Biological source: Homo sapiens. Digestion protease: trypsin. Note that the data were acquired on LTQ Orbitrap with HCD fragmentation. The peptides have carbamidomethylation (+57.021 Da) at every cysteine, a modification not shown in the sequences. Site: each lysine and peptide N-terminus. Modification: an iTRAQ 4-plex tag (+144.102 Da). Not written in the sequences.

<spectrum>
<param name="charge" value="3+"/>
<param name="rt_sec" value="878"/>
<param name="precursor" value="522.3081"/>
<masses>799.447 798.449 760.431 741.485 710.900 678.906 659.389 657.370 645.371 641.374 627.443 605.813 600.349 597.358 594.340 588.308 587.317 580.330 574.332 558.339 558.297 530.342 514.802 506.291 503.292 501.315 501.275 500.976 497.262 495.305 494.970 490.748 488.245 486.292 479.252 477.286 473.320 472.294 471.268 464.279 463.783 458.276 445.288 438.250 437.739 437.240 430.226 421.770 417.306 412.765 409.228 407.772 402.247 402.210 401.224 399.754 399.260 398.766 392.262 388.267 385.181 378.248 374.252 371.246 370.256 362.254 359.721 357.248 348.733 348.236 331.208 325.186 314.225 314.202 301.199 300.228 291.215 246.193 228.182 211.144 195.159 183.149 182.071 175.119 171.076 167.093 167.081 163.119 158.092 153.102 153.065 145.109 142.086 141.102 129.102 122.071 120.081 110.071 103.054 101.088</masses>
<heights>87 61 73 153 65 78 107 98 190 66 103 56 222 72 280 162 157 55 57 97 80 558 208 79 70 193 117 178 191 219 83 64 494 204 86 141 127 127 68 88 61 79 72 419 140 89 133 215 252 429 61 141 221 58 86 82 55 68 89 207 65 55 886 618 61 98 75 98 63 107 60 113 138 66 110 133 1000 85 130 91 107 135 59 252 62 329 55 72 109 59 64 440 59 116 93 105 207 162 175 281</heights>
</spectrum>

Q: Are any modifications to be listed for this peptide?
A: Yes, report oxidation on M9.

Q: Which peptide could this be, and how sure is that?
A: KPLNTEGVM[+15.9949]K - 0.99

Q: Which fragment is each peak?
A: 291.215 is y1 | 438.250 is y2 | 594.340 is y4 | 417.306 is b1 | 627.443 is b3 | 314.225 is b3++ | 741.485 is b4 | 371.246 is b4++ | 421.770 is b5++ | 486.292 is b6++ | 514.802 is b7++ | 374.252 is y2-CH4SO | 473.320 is y3-CH4SO | 530.342 is y4-CH4SO | 760.431 is y6-CH4SO | 412.765 is b5-H2O++ | 477.286 is b6-H2O++ | 506.291 is b7-NH3++ | 500.976 is precursor-CH4SO+++ | 325.186 is internal PLN | 145.109 is whole tag | 501.315 is precursor-CH4SO+++ iso1

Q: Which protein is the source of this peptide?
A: Coagulation factor XIII A chain (F13A1, P00488), residues 505 to 514.

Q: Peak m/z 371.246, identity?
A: At m/z 371.246: b4++, corresponding to the first 4 residues (KPLN), charge 2+.